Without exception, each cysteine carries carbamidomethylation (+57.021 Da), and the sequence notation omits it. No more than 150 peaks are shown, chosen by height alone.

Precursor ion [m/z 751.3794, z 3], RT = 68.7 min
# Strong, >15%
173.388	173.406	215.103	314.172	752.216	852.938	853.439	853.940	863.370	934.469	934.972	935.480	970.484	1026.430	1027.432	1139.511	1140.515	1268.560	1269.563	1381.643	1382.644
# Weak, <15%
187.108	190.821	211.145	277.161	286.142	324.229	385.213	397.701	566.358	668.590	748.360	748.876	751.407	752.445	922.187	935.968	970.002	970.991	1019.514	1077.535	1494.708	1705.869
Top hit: VDVAYPLLLELYDDYASHR - 0.99
Chemical formula: C104H154N24O32
Calculated mass: 2251.1161 Da
Precursor mass error: +0.1 ppm
Bonds covered: 9 of 18
Protein: DUF262 domain-containing protein (FEAC_28740, A0A0D8FQI6)
Position in protein: 332-350
Neutral mass: 2251.116 Da
Labelled peaks: a2 = 187.108; internal PL = 211.145; b2 = 215.103; internal DVA = 286.142; b3 = 314.172; internal PLL = 324.229; b4 = 385.213; internal PLLLE = 566.358; y14 2+ = 852.938; y14 2+ M+1 = 853.439; y14 2+ M+2 = 853.940; y7 = 863.370; y15 2+ = 934.469; y15 2+ M+1 = 934.972; y15 2+ M+2 = 935.480; y17 2+ = 1019.514; y8 = 1026.430; y8 M+1 = 1027.432; y9 = 1139.511; y9 M+1 = 1140.515; y10 = 1268.560; y10 M+1 = 1269.563; y11 = 1381.643; y11 M+1 = 1382.644

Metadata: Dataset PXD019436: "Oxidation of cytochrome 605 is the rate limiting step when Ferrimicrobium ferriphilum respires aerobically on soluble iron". Material from Ferrimicrobium acidiphilum DSM 19497 was analysed. Proteins were proteolysed with trypsin. Mass spectrometer Orbitrap Fusion, fragmentation HCD.